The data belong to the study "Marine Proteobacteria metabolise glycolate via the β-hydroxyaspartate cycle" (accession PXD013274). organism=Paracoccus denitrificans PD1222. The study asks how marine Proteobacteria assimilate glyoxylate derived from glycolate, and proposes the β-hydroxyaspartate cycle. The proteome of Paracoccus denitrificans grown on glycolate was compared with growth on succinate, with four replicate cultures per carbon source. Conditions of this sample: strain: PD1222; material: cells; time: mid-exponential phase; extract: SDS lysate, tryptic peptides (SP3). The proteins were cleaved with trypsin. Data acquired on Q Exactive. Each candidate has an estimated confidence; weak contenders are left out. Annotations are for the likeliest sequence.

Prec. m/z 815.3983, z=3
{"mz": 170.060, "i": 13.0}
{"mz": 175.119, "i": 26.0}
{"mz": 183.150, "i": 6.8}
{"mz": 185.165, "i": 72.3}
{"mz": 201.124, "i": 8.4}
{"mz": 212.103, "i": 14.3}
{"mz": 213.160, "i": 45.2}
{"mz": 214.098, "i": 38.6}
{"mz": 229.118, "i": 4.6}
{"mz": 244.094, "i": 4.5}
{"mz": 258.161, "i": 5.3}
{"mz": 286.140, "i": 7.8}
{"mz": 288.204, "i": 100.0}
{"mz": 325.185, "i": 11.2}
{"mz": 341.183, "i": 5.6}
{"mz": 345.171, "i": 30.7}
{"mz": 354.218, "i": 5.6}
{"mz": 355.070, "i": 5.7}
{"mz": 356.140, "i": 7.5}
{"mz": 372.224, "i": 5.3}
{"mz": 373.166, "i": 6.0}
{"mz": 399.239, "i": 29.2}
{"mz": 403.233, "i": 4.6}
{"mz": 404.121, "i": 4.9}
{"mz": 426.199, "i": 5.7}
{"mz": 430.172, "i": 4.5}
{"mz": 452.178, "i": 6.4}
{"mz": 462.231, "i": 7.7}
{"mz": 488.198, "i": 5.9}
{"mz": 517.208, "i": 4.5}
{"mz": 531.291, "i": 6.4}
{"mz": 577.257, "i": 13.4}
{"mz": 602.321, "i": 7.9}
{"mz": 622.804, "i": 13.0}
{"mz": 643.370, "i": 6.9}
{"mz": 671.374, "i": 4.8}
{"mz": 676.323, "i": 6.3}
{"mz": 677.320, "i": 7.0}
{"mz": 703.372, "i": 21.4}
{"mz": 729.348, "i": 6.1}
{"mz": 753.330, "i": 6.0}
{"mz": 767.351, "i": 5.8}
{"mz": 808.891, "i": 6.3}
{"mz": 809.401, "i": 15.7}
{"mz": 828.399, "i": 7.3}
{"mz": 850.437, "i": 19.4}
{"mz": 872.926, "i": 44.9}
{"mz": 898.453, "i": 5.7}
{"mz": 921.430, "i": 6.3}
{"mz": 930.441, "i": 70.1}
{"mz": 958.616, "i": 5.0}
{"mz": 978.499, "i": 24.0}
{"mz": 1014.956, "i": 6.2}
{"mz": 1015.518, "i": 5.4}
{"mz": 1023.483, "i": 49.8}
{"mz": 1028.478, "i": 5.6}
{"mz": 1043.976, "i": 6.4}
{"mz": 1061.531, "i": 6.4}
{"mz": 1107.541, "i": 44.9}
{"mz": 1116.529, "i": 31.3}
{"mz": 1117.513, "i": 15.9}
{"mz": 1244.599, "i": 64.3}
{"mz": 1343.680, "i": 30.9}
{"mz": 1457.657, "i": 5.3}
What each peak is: y1 = 175.119, a2 = 185.165, int(DL-CO) = 201.124, b2 = 213.160, int(DL) = 229.118, int(QD) = 244.094, y2 = 288.204, int(WW-CO) = 345.171, int(WW) = 373.166, b3 = 399.239, y3 = 403.233, int(DGAC[+57.0215]) = 404.121, int(WDGA) = 430.172, y4 = 531.291, y5 = 602.321, y10²⁺ = 622.804, y6 = 703.372, y13²⁺ = 808.891, p-H2O³⁺ = 809.401, b7 = 828.399, y7 = 850.437, y15²⁺ = 872.926, y16-H2O²⁺ = 921.430, y16²⁺ = 930.441, y8 = 978.499, y17-NH3²⁺ = 1014.956, y17²⁺ = 1023.483, y9 = 1107.541, y18²⁺ = 1116.529, y10 = 1244.599, y11 = 1343.680
Best candidate: IVWWDGAC[+57.0215]IVHEQFTAQDLR - confident, 99%
Chemical formula: C111H162N30O31S; Precursor mass error: -0.5 ppm; Intensity explained: 75%; Backbone bonds with an ion: 16 of 19; Protein's organism: Paracoccus denitrificans; Neutral mass: 2443.173 Da